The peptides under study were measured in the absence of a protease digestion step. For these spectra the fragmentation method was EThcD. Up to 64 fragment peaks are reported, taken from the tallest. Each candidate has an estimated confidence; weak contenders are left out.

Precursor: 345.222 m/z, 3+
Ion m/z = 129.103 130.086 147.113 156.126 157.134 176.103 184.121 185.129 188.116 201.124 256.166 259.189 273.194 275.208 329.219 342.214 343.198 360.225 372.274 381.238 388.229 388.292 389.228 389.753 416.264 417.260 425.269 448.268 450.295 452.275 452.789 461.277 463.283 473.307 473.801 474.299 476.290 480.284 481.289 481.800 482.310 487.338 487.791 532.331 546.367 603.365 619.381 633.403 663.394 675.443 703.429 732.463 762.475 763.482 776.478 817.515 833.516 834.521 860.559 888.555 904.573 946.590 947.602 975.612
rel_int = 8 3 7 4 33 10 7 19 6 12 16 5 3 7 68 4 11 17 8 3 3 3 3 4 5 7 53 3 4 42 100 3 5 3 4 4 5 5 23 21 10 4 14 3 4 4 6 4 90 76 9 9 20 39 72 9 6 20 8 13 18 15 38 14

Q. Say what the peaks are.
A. 147.113 (y1) | 275.208 (y2) | 388.292 (y3) | 389.753 (y6^2) | 425.269 (y7^2) | 259.189 (z2) | 372.274 (z3) | 675.443 (z5) | 762.475 (z6) | 833.516 (z7) | 417.260 (z7^2) | 946.590 (z8) | 473.801 (z8^2) | 185.129 (b2) | 256.166 (b3) | 343.198 (b4) | 273.194 (c3) | 360.225 (c4) | 663.394 (c6) | 776.478 (c7) | 904.573 (c8) | 452.789 (c8^2) | 129.103 (y1-18) | 130.086 (y1-17) | 381.238 (y6-17^2) | 416.264 (y7-18^2) | 763.482 (z6+1) | 834.521 (z7+1) | 947.602 (z8+1) | 481.289 (b5-18) | 157.134 (a2) | 474.299 (z8^2 iso1)

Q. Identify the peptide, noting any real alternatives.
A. ALASRFLKK 99%

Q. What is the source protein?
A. Eukaryotic translation initiation factor 3 subunit C-like protein (EIF3CL, B5ME19), residues 251 to 259 (shared; other genes: 1).

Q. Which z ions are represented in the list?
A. z2, z3, z5, z6, z7 and z8.

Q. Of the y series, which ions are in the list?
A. y1, y2, y3, y6 and y7.